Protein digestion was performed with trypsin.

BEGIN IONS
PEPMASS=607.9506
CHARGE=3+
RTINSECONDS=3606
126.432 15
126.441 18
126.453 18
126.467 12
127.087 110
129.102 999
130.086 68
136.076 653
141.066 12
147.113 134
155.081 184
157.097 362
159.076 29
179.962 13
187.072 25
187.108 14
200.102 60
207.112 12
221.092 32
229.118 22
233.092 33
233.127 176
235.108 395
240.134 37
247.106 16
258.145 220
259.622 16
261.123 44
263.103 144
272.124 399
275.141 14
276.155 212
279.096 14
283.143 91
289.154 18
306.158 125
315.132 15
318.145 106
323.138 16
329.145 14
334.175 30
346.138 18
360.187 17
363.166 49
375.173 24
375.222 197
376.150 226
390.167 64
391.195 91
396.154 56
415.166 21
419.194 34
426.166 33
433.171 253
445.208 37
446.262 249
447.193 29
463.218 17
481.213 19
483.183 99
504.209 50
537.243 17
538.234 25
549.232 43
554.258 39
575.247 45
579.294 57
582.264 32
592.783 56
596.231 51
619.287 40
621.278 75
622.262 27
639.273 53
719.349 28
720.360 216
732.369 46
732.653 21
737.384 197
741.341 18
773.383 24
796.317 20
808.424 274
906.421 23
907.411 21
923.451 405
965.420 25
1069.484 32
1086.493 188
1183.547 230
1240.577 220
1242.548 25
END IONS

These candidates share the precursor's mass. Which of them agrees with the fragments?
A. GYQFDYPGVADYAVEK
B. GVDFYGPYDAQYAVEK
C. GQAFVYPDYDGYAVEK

B, peptide GVDFYGPYDAQYAVEK.

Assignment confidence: near certain
Explained peaks: 127.087 = int GP-CO | 129.102 = a2 | 130.086 = y1-NH3 | 136.076 = imm. Y | 147.113 = y1 | 155.081 = int GP | 157.097 = b2 | 159.076 = int DA-CO | 187.072 = int DA | 200.102 = int AQ | 207.112 = int YA-CO | 221.092 = int YG | 229.118 = int VE | 233.127 = int PY-CO | 235.108 = int YA | 258.145 = y2-H2O | 261.123 = int PY | 263.103 = int DF | 272.124 = b3 | 276.155 = y2 | 279.096 = int YD | 315.132 = int DAQ | 318.145 = int YGP | 334.175 = int YAV | 360.187 = y6-H2O++ | 363.166 = int AQY | 375.222 = y3 | 376.150 = int PYD | 391.195 = a4 | 419.194 = b4 | 426.166 = int DFY | 433.171 = int GPYD | 446.262 = y4 | 463.218 = int YAVE | 554.258 = a5 | 575.247 = int PYDAQ | 582.264 = b5 | 621.278 = b6-H2O | 639.273 = b6 | 720.360 = y6-NH3 | 737.384 = y6 | 808.424 = y7 | 906.421 = y8-NH3 | 923.451 = y8 | 1069.484 = y9-NH3 | 1086.493 = y9 | 1183.547 = y10 | 1240.577 = y11